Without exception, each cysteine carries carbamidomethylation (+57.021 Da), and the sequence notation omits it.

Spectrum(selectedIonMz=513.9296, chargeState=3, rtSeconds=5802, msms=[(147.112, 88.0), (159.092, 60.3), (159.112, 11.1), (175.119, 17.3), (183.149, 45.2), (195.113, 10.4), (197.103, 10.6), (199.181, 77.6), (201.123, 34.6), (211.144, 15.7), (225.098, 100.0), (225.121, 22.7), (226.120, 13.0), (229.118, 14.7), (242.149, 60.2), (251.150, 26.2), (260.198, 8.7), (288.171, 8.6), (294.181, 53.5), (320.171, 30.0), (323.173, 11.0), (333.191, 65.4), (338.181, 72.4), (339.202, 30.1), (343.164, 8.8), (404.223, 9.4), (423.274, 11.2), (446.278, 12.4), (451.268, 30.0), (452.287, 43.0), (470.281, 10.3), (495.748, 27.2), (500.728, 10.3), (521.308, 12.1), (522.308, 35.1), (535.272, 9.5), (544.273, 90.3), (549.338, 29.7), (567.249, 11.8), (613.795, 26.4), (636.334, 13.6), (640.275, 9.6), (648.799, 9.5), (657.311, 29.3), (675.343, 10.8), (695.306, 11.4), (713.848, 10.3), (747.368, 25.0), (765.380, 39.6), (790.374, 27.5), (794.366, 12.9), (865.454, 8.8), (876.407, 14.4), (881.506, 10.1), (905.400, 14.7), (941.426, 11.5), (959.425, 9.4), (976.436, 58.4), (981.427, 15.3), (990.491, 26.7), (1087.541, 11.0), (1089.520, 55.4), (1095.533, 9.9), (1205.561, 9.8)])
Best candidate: LLSHLADDNDLWK (prob. 99%)
Modifications: none; Formula: C69H106N18O22; Precursor error: -3.9 ppm; Share of listed intensity explained: 56%; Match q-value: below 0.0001; Protein match: RNA methyltransferase (B9G79_13155, A0A1Z3NAH0); Neutral mass: 1538.767 Da; Residues whose order the peaks leave open: N9-D10
Marked peaks:
* 147.112 = y1
* 333.191 = y2
* 446.278 = y3
* 675.343 = y5
* 338.181 = y5++
* 790.374 = y6
* 905.400 = y7
* 976.436 = y8
* 1089.520 = y9
* 613.795 = y10++
* 657.311 = y11++
* 713.848 = y12++
* 451.268 = b4
* 865.454 = b8
* 544.273 = y4-NH3
* 959.425 = y8-NH3
* 648.799 = y11-NH3++
* 199.181 = a2
* 423.274 = a4
* 197.103 = int(SH-CO)
* 201.123 = int(LS)
* 225.098 = int(SH)
* 229.118 = int(DL)
* 251.150 = int(HL)
* 343.164 = int(NDL)
* 159.092 = immonium W

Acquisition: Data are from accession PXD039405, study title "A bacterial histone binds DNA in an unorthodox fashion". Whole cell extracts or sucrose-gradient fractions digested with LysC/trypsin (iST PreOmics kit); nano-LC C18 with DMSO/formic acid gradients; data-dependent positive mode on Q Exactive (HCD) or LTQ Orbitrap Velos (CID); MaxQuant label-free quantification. Experimental condition: organism: Bdellovibrio bacteriovorus; material: cells; extract: whole cell extract; method: Q Exactive, HCD, 120 min gradient. Proteolysis was carried out with trypsin. Fragmentation was done with HCD.